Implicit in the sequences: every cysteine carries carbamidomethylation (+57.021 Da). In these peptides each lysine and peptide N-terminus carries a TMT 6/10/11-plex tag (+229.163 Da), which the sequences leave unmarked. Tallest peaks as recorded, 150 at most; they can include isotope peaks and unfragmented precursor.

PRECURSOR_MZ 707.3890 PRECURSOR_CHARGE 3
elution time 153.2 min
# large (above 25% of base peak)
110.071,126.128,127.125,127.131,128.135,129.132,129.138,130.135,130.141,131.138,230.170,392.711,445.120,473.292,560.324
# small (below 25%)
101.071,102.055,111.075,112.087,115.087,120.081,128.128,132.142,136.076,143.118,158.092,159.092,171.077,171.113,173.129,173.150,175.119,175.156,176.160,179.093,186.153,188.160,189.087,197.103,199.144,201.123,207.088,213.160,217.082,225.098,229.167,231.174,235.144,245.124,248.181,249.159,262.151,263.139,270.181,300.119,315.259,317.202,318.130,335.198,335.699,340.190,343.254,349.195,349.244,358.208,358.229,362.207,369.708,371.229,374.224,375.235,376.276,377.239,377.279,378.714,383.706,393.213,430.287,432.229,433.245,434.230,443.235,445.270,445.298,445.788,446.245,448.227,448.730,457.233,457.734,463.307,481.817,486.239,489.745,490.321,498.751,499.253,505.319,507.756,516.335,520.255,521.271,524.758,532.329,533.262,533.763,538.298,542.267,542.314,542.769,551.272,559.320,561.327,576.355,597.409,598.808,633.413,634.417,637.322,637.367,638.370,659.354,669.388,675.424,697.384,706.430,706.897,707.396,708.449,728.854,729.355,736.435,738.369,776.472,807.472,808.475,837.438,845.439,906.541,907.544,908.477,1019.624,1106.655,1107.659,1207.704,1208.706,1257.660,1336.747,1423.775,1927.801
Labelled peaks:
175.119: y(1) +R
262.151: y(2) +S
375.235: y(3) +L
538.298: y(4) +Y
637.367: y(5) +V
736.435: y(6) +V
807.472: y(7) +A
906.541: y(8) +V
1019.624: y(9) +L
1106.655: y(10) +S
1207.704: y(11) +T
1336.747: y(12) +E
1423.775: y(13) +S
317.202: b(1) +S
374.224: b(2) +G
473.292: b(3) +V
560.324: b(4) +S
697.384: b(5) +H
349.195: b(5)^2
392.711: b(6)^2 +S
457.233: b(7)^2 +E
507.756: b(8)^2 +T
551.272: b(9)^2 +S
158.092: y(1)-17
245.124: y(2)-17
358.208: y(3)-17
521.271: y(4)-17
542.314: b(4)-18
340.190: b(5)-18^2
383.706: b(6)-18^2
448.227: b(7)-18^2
498.751: b(8)-18^2
542.267: b(9)-18^2
598.808: b(10)-18^2
445.298: a(3)
532.329: a(4)
669.388: a(5)
143.118: int VA-28
171.077: int TS-18
171.113: int VA
173.129: int SL-28
189.087: int TS
197.103: int SH-28
199.144: int VV
201.123: int SL
207.088: int SH-18
213.160: int LV
217.082: int SE
225.098: int SH
235.144: int VY-28
263.139: int VY
270.181: int VAV
300.119: int SET-18
318.130: int SET
362.207: int VVY
371.229: int SLVA
433.245: int AVVY
102.055: immonium E
110.071: immonium H
112.087: immonium R-17
136.076: immonium Y
230.170: intact tag
126.128: reporter ion
127.125: reporter ion
127.131: reporter ion
128.128: reporter ion
128.135: reporter ion
129.132: reporter ion
129.138: reporter ion
130.135: reporter ion
130.141: reporter ion
131.138: reporter ion
111.075: immonium H+i
132.142: reporter ion+i
231.174: intact tag+i
393.213: b(6)^2+i
448.730: b(7)-18^2+i
457.734: b(7)^2+i
499.253: b(8)-18^2+i
542.769: b(9)-18^2+i
561.327: b(4)+i
638.370: y(5)+i
808.475: y(7)+i
907.544: y(8)+i
1107.659: y(10)+i
1208.706: y(11)+i
Best match: SGVSHSETSLVAVVYLSR (confidence 99%)
Modified residues: only the fixed ones
Error: -1.2 ppm
Source protein: Mucin-6 (MUC6, Q6W4X9)
Location: 442-459
Protein's organism: Homo sapiens
Precursor neutral mass: 2119.145 Da

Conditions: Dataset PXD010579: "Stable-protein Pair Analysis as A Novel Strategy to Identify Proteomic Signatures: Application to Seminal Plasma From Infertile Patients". Origin (species): Homo sapiens. Cell-free seminal plasma; reduction with TCEP, alkylation with IAA, acetone precipitation, trypsin digestion; TMT 10-plex labelling, C18 clean-up; nano-LC C18 320 min gradient on LTQ-Orbitrap Velos, positive mode, top-50 HCD MS2. Sample conditions: material: seminal plasma. For digestion, trypsin was used. MS2 spectra: HCD, acquired on LTQ Orbitrap Velos.